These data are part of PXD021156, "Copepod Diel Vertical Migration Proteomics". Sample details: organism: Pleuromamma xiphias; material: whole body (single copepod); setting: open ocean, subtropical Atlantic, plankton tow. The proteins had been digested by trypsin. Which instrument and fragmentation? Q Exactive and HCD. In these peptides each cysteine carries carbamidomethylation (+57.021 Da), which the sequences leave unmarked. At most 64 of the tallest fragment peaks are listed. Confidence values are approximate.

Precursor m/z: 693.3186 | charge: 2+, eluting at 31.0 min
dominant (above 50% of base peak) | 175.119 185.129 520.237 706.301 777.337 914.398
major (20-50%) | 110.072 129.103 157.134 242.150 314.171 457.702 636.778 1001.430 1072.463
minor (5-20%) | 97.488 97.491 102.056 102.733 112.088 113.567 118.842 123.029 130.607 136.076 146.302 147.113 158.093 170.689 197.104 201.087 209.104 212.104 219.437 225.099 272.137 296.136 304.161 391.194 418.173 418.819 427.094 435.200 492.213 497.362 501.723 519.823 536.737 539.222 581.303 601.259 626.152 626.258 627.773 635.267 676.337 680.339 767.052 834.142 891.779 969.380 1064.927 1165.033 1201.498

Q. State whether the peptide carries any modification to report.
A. No reportable modification.

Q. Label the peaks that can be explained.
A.
175.119 y1
304.161 y2
391.194 y3
520.237 y4
635.267 y5
706.301 y6
777.337 y7
914.398 y8
457.702 y8^2
1001.430 y9
1072.463 y10
536.737 y10^2
601.259 y11^2
636.778 y12^2
185.129 b2
314.171 b3
680.339 b7
158.093 y1-NH3
492.213 y9-H2O^2
627.773 y12-H2O^2
157.134 a2
197.104 int SH-CO
201.087 int AE
209.104 int HA
225.099 int SH
296.136 int ASH
102.056 E immonium
110.072 H immonium
112.088 R-NH3 immonium

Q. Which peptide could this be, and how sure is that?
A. LAEASHAADESER (confident, 99%)

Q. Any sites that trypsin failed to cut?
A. Missed cleavages: none.

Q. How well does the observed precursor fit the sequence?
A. The deviation from the calculated m/z of 693.3182 is +0.5 ppm.

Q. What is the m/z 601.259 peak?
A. Ion: y11^2. m/z: 601.259. Corresponds to the last 11 residues (EASHAADESER), charge 2+.